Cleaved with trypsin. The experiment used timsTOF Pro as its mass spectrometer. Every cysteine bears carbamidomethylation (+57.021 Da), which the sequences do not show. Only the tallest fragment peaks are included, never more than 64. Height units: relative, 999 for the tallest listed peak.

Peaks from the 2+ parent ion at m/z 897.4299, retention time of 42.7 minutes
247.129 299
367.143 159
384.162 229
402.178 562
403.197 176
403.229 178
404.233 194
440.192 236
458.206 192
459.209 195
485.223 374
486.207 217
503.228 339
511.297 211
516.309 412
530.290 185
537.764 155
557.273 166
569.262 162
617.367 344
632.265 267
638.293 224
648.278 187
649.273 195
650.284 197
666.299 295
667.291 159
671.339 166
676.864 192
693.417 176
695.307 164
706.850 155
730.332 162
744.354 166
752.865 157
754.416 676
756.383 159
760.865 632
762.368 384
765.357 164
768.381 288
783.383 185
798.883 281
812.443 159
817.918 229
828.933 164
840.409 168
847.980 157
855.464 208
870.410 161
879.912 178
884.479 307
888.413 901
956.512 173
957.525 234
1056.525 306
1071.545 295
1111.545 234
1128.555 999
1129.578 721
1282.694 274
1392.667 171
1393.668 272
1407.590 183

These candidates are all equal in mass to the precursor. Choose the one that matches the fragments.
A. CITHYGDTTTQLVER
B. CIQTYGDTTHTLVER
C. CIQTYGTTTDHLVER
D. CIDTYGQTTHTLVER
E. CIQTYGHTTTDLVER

B

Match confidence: 99%
Annotated peaks: b3+ at 402.18, y3+ at 403.23, b4-H2O+ at 485.22, b4-NH3+ at 486.21, b4+ at 503.23, y4+ at 516.31, y5+ at 617.37, a5+ at 638.29, b5-H2O+ at 648.28, b5-NH3+ at 649.27, b5+ at 666.30, y6+ at 754.42, y13++ at 760.87, y7+ at 855.46, precursor-H2O++ at 888.41, y8+ at 956.51, y9+ at 1071.55, y10-NH3+ at 1111.55, y10+ at 1128.56, y12+ at 1392.67, y12+ 13C at 1393.67